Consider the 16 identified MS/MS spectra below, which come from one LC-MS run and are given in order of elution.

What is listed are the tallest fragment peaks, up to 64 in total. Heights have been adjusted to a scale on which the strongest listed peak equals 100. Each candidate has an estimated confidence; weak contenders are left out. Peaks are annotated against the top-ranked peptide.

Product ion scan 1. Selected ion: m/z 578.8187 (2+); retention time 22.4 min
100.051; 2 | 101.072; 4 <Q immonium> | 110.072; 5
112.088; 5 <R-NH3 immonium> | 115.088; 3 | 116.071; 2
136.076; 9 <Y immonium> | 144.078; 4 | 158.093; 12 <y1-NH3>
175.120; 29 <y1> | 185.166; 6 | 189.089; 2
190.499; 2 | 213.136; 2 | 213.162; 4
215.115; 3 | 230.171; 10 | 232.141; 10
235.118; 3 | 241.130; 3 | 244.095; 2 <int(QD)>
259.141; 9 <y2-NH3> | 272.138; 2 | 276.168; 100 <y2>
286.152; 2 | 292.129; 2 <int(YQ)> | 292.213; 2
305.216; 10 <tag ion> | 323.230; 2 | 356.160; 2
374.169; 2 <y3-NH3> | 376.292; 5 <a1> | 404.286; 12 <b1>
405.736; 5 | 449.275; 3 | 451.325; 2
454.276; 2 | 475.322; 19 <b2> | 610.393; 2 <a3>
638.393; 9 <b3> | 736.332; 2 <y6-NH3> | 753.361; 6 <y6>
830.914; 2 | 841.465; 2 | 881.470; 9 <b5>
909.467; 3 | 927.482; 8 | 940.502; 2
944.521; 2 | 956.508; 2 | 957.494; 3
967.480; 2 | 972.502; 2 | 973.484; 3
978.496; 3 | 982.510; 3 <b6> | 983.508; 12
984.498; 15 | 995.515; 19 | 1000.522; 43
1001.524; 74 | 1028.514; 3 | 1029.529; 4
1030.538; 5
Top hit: (+304.21)-VAYQDTR (confidence 95%)
Chemical formula: C44[13C]7H82N12[15N]2O16 | Intensity explained: 46%

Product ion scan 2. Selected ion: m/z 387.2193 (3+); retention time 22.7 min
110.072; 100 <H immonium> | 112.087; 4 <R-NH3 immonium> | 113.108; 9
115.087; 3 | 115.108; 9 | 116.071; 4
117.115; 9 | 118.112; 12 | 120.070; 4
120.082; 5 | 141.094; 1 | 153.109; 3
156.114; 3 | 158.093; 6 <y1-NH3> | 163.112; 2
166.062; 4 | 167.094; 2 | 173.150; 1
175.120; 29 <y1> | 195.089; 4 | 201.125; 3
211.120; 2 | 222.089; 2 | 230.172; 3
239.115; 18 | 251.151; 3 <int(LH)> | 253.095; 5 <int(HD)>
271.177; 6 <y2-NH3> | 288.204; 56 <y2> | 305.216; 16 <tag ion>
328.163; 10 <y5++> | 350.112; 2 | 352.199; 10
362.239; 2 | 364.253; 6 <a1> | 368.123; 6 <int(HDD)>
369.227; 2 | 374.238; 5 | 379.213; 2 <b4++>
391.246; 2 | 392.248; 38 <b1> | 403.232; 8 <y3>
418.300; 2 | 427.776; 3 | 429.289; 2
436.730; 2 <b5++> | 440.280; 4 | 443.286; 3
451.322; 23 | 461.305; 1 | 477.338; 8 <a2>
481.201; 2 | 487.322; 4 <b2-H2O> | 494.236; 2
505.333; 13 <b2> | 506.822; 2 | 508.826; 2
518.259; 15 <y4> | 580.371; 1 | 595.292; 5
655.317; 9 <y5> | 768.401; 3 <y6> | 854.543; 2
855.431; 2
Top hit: (+304.21)-SLHDDLR (confidence 99%)
Chemical formula: C43[13C]7H83N13[15N]2O16 | Intensity explained: 65%

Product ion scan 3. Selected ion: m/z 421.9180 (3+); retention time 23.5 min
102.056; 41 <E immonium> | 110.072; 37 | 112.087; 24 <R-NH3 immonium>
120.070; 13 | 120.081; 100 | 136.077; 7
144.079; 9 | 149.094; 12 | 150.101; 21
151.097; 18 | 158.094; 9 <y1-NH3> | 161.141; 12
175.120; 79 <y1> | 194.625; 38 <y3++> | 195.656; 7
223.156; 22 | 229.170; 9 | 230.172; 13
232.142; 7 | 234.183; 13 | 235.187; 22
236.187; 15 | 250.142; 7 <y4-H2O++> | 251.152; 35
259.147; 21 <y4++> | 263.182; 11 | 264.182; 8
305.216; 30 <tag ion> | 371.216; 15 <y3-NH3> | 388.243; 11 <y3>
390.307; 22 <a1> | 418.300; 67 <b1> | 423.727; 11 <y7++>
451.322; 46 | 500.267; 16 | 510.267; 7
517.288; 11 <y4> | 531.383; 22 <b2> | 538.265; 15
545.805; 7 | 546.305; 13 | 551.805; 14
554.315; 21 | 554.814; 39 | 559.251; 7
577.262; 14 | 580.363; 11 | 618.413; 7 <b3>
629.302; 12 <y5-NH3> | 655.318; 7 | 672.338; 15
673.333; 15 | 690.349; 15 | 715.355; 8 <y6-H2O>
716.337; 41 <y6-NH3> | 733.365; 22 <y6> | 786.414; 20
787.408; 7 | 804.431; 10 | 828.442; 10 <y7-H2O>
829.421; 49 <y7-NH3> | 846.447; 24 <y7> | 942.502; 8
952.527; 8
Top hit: (+304.21)-ILSEEGRR (confidence 99%)
Chemical formula: C47[13C]7H95N15[15N]2O17 | Intensity explained: 45%

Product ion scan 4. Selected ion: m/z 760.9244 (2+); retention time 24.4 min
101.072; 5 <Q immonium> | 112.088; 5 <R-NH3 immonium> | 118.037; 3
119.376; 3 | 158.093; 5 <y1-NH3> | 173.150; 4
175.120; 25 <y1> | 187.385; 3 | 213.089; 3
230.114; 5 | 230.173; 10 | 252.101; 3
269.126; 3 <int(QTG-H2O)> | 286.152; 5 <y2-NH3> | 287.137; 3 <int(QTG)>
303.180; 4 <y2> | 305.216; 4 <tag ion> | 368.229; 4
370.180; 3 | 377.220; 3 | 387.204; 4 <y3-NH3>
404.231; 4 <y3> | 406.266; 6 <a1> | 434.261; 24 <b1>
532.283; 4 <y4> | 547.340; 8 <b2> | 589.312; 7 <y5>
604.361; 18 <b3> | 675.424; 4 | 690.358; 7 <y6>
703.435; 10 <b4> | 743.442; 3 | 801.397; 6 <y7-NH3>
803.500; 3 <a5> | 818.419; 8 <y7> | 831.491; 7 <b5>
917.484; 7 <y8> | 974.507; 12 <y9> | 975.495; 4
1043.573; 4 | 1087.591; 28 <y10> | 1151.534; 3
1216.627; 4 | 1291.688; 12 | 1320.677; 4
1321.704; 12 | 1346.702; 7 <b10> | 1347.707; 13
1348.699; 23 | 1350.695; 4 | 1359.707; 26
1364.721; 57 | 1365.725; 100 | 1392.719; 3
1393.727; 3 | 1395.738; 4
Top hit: (+304.21)-ELGVQTGQTQR (confidence 99%)
Chemical formula: C57[13C]7H110N18[15N]2O22 | Intensity explained: 41%

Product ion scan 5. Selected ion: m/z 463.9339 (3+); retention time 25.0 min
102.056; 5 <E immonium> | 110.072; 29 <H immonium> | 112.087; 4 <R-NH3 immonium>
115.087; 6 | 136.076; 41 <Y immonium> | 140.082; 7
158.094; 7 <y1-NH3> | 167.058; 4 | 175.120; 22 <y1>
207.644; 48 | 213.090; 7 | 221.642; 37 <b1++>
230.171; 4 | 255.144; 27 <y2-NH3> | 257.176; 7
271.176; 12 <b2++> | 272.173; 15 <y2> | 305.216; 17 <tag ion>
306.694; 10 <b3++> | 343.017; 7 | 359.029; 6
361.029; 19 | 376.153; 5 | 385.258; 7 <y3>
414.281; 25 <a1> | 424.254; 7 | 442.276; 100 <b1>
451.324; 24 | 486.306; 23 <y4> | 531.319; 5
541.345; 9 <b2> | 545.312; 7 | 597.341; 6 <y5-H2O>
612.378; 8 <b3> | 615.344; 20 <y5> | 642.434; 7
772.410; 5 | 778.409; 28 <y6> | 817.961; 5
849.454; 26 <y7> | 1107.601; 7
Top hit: (+304.21)-HVAYETLPR (confidence 99%)
Chemical formula: C57[13C]7H101N15[15N]2O17 | Intensity explained: 72%

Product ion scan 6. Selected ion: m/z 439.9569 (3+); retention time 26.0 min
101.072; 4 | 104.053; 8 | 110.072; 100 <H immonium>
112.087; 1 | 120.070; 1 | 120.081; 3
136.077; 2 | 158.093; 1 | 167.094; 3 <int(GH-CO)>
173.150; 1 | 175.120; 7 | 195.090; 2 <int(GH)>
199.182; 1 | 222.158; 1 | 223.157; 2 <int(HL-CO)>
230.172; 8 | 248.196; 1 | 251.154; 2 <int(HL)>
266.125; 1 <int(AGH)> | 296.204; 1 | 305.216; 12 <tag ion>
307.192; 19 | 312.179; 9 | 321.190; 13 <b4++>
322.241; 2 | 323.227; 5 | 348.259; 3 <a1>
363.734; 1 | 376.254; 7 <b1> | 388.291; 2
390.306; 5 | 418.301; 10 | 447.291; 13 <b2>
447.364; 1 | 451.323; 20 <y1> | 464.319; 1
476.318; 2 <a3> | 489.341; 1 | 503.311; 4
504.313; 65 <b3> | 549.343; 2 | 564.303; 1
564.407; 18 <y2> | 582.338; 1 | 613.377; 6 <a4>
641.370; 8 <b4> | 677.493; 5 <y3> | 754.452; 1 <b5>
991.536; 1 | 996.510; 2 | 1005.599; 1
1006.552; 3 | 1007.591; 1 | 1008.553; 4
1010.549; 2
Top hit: (+304.21)-AAGHLLK(+304.21) (confidence 99%)
Chemical formula: C48[13C]14H106N12[15N]4O14 | Intensity explained: 70%

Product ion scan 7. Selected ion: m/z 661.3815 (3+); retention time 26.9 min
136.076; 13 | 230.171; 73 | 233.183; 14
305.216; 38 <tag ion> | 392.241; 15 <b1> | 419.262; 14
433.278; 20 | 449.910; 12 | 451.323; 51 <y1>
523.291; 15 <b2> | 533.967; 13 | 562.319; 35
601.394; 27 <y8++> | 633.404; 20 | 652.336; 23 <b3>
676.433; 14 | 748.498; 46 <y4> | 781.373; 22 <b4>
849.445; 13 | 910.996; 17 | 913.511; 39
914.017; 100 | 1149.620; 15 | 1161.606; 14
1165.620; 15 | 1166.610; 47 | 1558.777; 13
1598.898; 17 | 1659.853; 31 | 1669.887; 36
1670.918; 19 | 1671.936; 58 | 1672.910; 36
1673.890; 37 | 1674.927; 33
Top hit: (+304.21)-SMEETRPVPTVK(+304.21) (confidence 99%)
Chemical formula: C74[13C]14H150N18[15N]4O26S | Intensity explained: 24%

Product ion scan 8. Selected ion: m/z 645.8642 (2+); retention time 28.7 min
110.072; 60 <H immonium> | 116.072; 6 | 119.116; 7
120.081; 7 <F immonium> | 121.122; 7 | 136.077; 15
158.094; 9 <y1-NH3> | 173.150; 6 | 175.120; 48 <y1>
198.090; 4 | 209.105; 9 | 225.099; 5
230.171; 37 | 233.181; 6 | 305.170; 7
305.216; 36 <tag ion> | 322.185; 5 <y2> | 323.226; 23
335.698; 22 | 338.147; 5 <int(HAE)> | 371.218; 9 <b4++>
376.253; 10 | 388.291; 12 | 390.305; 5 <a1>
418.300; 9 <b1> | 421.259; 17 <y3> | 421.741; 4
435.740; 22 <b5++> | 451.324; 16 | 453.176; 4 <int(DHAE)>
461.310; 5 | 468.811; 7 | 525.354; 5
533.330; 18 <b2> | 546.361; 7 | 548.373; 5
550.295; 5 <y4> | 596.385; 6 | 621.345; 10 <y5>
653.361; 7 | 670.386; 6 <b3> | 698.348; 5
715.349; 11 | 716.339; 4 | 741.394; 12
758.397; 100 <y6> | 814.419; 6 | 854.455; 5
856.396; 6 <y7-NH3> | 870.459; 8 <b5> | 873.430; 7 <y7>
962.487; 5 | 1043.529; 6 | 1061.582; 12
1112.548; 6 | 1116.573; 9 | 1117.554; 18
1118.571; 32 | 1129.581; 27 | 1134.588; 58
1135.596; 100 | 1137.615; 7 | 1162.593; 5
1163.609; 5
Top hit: (+304.21)-LDHAEVFR (confidence 99%)
Chemical formula: C52[13C]7H92N14[15N]2O16 | Intensity explained: 41%

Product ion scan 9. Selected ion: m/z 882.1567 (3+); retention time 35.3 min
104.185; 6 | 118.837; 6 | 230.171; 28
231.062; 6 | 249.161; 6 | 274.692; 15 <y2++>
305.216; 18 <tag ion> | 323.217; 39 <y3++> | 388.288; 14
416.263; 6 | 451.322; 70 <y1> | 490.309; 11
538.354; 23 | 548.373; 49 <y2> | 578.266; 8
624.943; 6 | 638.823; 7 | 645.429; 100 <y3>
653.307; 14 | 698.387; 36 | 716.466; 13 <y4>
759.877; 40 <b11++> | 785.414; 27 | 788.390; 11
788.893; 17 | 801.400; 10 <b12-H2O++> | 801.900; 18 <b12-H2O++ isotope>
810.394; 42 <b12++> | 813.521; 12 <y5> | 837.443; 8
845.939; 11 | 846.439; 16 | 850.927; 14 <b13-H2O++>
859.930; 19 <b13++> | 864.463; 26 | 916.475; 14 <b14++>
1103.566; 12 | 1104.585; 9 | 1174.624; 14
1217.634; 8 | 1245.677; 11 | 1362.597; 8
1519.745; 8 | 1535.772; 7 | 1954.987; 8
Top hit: (+304.21)-GAELRDAEEQDTVLPAPPK(+304.21) (confidence 90%)
Chemical formula: C103[13C]14H192N26[15N]4O38 | Intensity explained: 56%

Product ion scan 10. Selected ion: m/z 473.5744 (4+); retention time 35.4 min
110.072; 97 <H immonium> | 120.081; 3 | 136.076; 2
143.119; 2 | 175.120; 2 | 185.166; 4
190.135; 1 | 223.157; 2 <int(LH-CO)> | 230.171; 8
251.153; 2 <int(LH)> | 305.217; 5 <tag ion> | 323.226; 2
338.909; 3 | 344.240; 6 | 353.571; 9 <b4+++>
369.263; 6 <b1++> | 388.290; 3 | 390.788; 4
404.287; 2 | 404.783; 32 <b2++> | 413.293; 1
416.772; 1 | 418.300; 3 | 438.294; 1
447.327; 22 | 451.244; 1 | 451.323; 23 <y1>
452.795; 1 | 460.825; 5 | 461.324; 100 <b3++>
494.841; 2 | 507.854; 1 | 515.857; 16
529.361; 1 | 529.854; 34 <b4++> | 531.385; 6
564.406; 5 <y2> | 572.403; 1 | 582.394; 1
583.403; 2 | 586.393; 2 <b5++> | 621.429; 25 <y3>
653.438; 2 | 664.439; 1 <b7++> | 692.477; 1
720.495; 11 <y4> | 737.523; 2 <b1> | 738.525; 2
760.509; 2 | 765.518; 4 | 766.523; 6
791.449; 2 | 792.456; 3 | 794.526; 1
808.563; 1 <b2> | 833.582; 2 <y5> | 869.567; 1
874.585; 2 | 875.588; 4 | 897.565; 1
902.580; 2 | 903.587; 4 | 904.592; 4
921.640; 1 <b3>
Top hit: (+304.21)-K(+304.21)ALHLVGLK(+304.21) (confidence 99%)
Chemical formula: C70[13C]21H158N16[15N]6O19 | Intensity explained: 70%

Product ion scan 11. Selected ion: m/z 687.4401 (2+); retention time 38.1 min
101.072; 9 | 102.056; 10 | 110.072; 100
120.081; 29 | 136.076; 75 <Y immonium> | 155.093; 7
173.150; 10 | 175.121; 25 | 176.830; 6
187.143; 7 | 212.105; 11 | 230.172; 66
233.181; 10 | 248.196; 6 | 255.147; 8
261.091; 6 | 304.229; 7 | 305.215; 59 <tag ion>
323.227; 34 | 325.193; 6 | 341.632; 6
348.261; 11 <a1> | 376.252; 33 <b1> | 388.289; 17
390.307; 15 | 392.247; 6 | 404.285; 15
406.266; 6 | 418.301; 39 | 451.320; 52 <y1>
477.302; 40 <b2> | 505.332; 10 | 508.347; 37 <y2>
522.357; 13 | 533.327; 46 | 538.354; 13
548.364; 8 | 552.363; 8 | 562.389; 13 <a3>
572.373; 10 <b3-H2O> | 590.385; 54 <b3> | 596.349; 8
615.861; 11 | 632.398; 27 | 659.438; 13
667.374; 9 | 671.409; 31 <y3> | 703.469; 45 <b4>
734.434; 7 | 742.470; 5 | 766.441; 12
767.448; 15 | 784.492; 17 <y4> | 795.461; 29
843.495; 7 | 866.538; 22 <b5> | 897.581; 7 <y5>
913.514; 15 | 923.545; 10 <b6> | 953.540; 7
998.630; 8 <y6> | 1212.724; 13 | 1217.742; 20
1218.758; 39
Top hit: (+304.21)-ATLLYGK(+304.21) (confidence 99%)
Chemical formula: C52[13C]14H110N10[15N]4O16 | Intensity explained: 40%

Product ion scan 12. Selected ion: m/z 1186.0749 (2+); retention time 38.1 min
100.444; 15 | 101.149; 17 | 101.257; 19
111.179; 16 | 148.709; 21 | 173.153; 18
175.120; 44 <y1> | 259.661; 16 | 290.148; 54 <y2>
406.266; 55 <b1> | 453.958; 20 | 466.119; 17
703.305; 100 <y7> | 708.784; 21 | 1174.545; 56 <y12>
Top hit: (+304.21)-TVSQQSFDGVSLDSGGPDDR (confidence 90%)
Chemical formula: C92[13C]7H156N26[15N]2O39 | Intensity explained: 63%

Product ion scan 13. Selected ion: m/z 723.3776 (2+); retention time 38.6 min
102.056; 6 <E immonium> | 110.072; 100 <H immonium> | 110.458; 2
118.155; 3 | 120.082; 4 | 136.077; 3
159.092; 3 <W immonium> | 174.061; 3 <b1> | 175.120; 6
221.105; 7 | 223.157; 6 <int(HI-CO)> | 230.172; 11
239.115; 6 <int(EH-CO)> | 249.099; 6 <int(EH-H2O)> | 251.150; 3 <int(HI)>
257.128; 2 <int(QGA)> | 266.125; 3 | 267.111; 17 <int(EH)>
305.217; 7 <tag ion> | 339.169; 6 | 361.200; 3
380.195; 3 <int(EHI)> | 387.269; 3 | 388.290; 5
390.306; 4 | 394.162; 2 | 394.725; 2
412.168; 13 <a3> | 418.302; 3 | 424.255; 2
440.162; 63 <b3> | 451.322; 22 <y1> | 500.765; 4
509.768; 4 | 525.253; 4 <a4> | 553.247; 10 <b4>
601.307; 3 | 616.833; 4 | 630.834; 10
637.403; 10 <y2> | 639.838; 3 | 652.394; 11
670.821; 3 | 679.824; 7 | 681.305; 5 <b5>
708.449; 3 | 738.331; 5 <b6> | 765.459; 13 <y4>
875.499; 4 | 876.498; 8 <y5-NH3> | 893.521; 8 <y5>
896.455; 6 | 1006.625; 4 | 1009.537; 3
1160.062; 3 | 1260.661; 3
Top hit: (+42.01)-MEHIQGAWK(+304.21) (confidence 90%)
Chemical formula: C59[13C]7H101N15[15N]2O17S | Intensity explained: 69%

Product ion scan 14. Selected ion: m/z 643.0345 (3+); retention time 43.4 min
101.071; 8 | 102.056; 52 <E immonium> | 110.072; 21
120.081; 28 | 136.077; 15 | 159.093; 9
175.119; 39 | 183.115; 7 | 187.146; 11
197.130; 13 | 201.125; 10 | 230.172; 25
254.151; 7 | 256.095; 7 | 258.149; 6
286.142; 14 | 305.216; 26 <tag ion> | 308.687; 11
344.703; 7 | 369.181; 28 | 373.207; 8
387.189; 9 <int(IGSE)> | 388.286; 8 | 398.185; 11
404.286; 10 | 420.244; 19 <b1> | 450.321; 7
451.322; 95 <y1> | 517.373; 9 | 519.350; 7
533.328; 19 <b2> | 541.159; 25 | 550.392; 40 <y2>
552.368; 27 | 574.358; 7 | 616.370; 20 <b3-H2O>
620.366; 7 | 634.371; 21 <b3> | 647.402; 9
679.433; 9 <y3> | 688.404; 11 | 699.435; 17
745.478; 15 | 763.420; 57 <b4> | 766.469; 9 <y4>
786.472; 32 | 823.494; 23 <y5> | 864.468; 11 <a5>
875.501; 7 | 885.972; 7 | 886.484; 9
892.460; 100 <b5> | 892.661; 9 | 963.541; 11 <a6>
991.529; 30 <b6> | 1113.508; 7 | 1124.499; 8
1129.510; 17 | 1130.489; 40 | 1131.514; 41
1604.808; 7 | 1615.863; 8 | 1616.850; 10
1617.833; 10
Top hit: (+304.21)-DLTEEVIGSEVK(+304.21) (confidence 99%)
Chemical formula: C72[13C]14H145N15[15N]4O29 | Intensity explained: 46%

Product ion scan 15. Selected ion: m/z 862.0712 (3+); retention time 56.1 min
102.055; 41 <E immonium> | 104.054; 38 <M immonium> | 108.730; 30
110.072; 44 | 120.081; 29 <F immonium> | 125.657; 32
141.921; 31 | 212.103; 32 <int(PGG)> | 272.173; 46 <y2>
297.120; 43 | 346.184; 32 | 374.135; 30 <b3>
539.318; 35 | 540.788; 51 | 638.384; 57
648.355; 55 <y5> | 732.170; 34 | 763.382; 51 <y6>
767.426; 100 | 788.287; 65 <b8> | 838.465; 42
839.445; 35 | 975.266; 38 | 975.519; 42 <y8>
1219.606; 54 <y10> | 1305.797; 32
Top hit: (+42.01)-MEAGGDNAVPAPGGVEDLVDTQFPR (confidence 90%)
Chemical formula: C110H170N30O40S | Intensity explained: 43%

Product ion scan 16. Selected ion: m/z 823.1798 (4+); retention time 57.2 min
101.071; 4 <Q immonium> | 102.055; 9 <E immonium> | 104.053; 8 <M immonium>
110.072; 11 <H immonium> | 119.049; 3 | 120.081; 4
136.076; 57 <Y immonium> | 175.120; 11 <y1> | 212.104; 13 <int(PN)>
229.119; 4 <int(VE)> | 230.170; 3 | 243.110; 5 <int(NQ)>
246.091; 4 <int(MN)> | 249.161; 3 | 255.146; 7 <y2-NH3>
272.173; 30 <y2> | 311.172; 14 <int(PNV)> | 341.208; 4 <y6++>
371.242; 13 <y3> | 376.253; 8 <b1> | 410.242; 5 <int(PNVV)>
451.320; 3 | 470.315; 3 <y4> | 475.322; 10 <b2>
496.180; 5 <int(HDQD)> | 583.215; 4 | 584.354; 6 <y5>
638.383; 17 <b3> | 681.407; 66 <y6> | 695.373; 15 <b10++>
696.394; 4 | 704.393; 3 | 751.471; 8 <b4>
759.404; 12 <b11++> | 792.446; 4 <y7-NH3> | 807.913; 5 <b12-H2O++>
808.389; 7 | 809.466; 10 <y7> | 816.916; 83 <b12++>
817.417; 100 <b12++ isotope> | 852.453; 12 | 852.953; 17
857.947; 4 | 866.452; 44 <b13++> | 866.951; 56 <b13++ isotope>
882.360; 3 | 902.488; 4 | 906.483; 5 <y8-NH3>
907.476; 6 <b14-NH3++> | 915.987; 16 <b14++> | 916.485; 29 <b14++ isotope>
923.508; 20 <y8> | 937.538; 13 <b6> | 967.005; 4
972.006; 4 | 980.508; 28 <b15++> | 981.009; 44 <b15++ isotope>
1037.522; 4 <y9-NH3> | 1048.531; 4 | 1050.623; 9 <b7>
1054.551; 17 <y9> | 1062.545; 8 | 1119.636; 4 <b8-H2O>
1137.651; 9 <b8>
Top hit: (+304.21)-AVYLGELSHDQDVVEYIMNQPNVVPR (confidence 99%)
Chemical formula: C140[13C]7H230N36[15N]2O45S | Intensity explained: 90%

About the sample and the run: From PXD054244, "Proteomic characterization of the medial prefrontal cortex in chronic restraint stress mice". Sample: Mus musculus. Chronic restraint stress was used to model depression in mice, and proteins of the medial prefrontal cortex were compared between stressed and control mice by TMT-labelled quantitative proteomics. Differential proteins were analysed for functional enrichment, pointing to synaptic function, autophagy and Wnt2b/beta-catenin signalling. Medial prefrontal cortex lysed in SDS buffer with protease inhibitors, reduced with DTT, alkylated with iodoacetamide, acetone precipitated, digested, TMT labelled; LC-MS/MS on Orbitrap Fusion Lumos. The sample: material: medial prefrontal cortex. Protein cleavage by trypsin. The spectra were recorded on Orbitrap Fusion Lumos.